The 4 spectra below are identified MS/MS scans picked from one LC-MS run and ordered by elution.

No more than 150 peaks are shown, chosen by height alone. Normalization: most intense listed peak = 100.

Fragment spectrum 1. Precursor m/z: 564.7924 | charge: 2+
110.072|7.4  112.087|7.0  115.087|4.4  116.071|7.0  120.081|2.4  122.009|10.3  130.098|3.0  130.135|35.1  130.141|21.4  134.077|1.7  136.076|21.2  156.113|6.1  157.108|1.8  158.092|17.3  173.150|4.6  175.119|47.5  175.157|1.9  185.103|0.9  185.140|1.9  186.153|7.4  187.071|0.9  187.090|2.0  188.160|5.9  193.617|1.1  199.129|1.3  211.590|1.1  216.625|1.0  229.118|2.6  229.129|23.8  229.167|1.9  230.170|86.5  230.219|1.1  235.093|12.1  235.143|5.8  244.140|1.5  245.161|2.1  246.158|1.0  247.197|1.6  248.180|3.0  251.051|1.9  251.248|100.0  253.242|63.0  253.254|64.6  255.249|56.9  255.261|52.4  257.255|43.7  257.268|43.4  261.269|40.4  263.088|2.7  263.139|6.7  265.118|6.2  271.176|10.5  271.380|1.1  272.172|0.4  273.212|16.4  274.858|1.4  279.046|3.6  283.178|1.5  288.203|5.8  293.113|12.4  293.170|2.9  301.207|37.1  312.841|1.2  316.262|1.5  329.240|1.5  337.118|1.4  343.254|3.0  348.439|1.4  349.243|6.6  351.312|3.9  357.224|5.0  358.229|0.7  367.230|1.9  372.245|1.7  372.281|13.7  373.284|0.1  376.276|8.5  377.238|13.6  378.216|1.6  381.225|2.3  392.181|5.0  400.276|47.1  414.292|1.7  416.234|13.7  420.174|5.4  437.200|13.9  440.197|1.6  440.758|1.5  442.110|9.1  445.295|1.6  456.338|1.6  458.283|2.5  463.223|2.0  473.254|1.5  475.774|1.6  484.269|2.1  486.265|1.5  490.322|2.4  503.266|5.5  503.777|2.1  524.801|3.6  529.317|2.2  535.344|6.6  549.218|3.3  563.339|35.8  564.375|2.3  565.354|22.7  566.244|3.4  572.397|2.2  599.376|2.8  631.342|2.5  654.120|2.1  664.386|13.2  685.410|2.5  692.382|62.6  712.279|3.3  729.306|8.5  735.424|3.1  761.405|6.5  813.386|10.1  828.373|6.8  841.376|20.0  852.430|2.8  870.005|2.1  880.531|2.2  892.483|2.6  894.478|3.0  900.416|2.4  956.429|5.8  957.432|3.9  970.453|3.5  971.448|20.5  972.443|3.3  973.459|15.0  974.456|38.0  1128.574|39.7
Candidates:
  [+229.1629]-AVYEC[+45.9877]LR, fairly high, 90%
Fragment annotation: 230.170 tag ion; 692.382 b4+; 175.119 y1+; 400.276 b2+; 1128.574 precursor+; 301.207 b1+; 130.135 reporter ion; 130.141 reporter ion; 136.076 immonium Y; 841.376 b5+; 158.092 y1-NH3+; 273.212 a1+; 437.200 y3+; 372.281 a2+; 664.386 a4+; 271.176 y2-NH3+; 813.386 a5+; 442.110 int(YEC[+45.9877]); 729.306 y5+; 112.087 immonium R-NH3; 828.373 y6+; 535.344 a3+; 288.203 y2+; 420.174 y3-NH3+; 392.181 int(VYE); 712.279 y5-NH3+; 549.218 y4-NH3+; 157.108 y1-H2O+; 373.284 a2+ isotope

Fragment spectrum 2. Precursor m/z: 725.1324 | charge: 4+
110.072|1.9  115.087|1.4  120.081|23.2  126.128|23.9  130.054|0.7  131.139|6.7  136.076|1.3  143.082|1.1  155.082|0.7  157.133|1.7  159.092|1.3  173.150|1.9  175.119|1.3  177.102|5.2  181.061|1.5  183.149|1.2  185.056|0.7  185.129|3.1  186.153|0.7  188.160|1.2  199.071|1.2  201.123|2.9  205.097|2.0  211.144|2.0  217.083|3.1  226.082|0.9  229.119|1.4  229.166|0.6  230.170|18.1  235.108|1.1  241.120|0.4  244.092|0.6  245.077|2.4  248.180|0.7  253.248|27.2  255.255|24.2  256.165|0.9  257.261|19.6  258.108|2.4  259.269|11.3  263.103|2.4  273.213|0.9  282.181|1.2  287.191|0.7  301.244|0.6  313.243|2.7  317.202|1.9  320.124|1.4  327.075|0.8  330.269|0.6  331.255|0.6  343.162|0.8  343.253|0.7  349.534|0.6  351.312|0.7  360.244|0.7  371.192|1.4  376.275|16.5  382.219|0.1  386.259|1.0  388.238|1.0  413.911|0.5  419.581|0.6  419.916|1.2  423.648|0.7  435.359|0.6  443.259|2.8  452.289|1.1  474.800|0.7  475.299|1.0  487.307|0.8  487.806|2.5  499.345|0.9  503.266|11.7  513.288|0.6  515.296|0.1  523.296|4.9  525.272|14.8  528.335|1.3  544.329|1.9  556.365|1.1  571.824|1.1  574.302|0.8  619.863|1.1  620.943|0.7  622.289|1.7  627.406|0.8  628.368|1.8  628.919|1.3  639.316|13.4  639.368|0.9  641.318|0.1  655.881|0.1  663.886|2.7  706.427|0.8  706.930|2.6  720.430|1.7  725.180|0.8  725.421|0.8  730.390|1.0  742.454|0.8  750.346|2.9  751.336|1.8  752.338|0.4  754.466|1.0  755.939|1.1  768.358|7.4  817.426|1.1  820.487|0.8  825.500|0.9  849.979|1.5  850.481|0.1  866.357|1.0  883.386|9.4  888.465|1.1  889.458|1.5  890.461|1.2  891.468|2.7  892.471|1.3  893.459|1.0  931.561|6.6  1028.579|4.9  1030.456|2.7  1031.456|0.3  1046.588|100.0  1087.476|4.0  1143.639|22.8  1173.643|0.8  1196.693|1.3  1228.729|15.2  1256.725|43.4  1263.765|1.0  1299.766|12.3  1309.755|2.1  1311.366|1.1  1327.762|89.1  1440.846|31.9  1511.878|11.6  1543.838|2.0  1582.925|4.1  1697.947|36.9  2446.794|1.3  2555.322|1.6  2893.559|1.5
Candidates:
  [+229.1629]-SADAK[+229.1629]DPLALAADLGFDENC[+45.9877]K[+229.1629], fairly high, 90%
Fragment annotation: 1046.588 b6+; 1327.762 b9+; 1256.725 b8+; 1697.947 b13+; 1440.846 b10+; 126.128 reporter ion; 120.081 immonium F; 1143.639 b7+; 230.170 tag ion; 376.275 y1+; 1228.729 a8+; 525.272 y2+; 639.316 y3+; 1299.766 a9+; 503.266 b3+; 1511.878 b11+; 883.386 y5+; 768.358 y4+; 131.139 reporter ion; 931.561 b5+; 177.102 int(GF-CO); 1028.579 b6-H2O+; 1582.925 b12+; 1087.476 y7+; 185.129 int(LA); 217.083 int(DE-CO); 750.346 y4-H2O+; 201.123 int(DL-CO); 1030.456 y6+; 263.103 int(FD); 258.108 int(ADA); 245.077 int(DE); 1309.755 b9-H2O+; 211.144 int(PL); 205.097 int(GF); 317.202 b1+; 544.329 int(DAK[+229.1629]); 751.336 y4-NH3+; 157.133 int(LA-CO); 622.289 y3-NH3+; 371.192 int(LAAD); 320.124 int(GFD); 115.087 int(AA-CO); 229.119 int(DL); 282.181 int(PLA); 183.149 int(PL-CO); 235.108 int(FD-CO); 143.082 int(AA); 619.863 b8-H2O++; 388.238 b2+; 866.357 y5-NH3+; 226.082 int(EN-H2O); 256.165 int(ALA); 574.302 b4+; 360.244 a2+; 244.092 int(EN); 752.338 y4-NH3+ isotope; 1031.456 y6+ isotope

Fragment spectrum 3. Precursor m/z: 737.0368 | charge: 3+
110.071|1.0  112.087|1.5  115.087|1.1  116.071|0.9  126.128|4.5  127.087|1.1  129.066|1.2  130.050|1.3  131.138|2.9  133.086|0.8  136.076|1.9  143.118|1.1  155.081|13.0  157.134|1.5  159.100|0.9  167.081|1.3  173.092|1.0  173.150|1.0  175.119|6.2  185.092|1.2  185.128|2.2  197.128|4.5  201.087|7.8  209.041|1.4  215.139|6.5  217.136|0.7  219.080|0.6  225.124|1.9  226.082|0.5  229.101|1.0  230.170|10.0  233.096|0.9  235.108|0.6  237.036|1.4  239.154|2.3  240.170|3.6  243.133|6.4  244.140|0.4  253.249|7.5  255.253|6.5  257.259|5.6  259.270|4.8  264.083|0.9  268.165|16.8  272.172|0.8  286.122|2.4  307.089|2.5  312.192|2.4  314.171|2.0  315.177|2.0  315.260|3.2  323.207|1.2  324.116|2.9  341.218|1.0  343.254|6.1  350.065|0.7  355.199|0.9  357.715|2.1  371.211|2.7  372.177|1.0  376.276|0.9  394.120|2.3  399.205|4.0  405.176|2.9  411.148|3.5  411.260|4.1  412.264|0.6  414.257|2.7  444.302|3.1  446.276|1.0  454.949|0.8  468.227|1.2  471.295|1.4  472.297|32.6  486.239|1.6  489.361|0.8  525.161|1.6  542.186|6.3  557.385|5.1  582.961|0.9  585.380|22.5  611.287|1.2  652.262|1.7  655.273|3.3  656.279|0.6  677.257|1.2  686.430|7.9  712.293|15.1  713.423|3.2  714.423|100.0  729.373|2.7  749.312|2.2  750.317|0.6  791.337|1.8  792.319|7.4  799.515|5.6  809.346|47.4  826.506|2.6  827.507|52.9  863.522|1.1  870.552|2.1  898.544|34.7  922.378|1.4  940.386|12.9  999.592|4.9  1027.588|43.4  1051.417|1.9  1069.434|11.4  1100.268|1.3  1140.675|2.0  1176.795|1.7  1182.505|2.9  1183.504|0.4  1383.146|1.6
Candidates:
  [+229.1629]-LEIELAEIEMPGLMSC[+45.9877]R, fairly high, 90%
Fragment annotation: 714.423 b4+; 827.507 b5+; 809.346 y7+; 1027.588 b7+; 898.544 b6+; 472.297 b2+; 585.380 b3+; 268.165 int(PGL); 712.293 y6+; 155.081 int(PG); 940.386 y8+; 1069.434 y9+; 230.170 tag ion; 686.430 a4+; 201.087 int(AE); 792.319 y7-NH3+; 215.139 int(EI-CO); 243.133 int(EI); 542.186 y4+; 175.119 y1+; 343.254 b1+; 799.515 a5+; 557.385 a3+; 999.592 a7+; 126.128 reporter ion; 399.205 int(MPGL); 411.148 y3+; 655.273 y5+; 315.260 a1+; 444.302 a2+; 324.116 y2+; 405.176 y7++; 131.138 reporter ion; 1182.505 y10+; 307.089 y2-NH3+; 286.122 int(MPG); 394.120 y3-NH3+; 185.128 int(LA); 870.552 a6+; 314.171 int(ELA); 1140.675 b8+; 1051.417 y9-H2O+; 225.124 int(EI-H2O); 791.337 y7-H2O+; 486.239 int(PGLMS); 525.161 y4-NH3+; 112.087 immonium R-NH3; 157.134 int(LA-CO); 922.378 y8-H2O+; 237.036 int(SC[+45.9877]); 209.041 int(SC[+45.9877]-CO); 127.087 int(PG-CO); 372.177 int(EIE); 173.092 int(AE-CO); 229.101 int(MP); 219.080 int(MS); 656.279 y5+ isotope; 1183.504 y10+ isotope

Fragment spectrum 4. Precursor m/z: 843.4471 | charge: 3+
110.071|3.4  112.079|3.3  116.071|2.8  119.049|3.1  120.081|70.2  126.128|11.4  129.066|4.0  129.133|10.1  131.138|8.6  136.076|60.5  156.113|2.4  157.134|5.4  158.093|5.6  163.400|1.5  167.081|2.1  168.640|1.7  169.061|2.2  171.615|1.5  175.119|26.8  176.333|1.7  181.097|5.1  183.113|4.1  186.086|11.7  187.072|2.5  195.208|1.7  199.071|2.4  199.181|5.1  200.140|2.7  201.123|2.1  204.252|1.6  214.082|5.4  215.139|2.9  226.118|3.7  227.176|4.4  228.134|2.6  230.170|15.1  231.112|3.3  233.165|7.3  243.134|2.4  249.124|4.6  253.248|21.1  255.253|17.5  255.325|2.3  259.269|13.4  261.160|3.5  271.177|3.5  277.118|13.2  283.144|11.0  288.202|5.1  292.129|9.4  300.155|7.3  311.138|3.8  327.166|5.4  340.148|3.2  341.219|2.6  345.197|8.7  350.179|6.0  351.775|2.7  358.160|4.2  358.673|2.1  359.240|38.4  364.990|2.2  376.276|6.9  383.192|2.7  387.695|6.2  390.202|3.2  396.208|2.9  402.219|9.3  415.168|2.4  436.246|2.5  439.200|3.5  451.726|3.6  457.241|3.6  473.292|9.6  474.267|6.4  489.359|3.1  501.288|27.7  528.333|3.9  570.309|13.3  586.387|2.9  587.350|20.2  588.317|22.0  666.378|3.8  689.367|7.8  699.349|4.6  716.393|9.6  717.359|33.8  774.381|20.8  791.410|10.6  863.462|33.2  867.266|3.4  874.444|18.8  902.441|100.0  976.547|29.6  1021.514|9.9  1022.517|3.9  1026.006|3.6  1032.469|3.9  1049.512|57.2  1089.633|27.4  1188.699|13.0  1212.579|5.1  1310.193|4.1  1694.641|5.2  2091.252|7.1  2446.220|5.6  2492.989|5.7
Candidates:
  (tmt)-DGVSEGQFYQVLLFELDAIR, high, 99%
Fragment annotation: 902.441 b7+; 120.081 immonium F; 136.076 immonium Y; 1049.512 b8+; 359.240 y3+; 717.359 b5+; 863.462 y7+; 976.547 y8+; 501.288 b3+; 1089.633 y9+; 175.119 y1+; 588.317 b4+; 774.381 b6+; 587.350 y5+; 874.444 a7+; 230.170 tag ion; 570.309 b4-H2O+; 277.118 int(FE); 1188.699 y10+; 186.086 int(GQ); 126.128 reporter ion; 283.144 int(FY-CO); 129.133 reporter ion; 1021.514 a8+; 473.292 a3+; 716.393 y6+; 292.129 int(YQ); 402.219 b2+; 345.197 b1+; 131.138 reporter ion; 689.367 a5+; 300.155 int(LDA); 233.165 int(LF-CO); 474.267 y4+; 158.093 y1-NH3+; 199.181 int(LL-CO); 288.202 y2+; 1212.579 b9+; 699.349 b5-H2O+; 249.124 int(FE-CO); 227.176 int(LL); 358.160 int(ELD); 1022.517 a8+ isotope; 311.138 int(FY); 457.241 y4-NH3+; 261.160 int(LF); 271.177 y2-NH3+; 439.200 int(QFY); 340.148 int(ELD-H2O); 390.202 int(LFE); 215.139 int(EL-CO); 200.140 int(QV-CO); 341.219 int(QVL); 228.134 int(QV); 187.072 int(EG); 243.134 int(EL); 169.061 int(EG-H2O)

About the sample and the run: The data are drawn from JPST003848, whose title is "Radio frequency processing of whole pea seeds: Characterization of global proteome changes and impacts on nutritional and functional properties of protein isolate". The biological source of the sample is Lathyrus oleraceus subsp. oleraceus. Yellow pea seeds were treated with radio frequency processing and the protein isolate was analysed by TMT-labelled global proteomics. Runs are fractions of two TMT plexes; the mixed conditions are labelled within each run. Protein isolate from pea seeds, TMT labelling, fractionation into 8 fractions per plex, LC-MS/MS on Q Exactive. Sample details: material: seed protein isolate. Protease: trypsin. MS used: Q Exactive.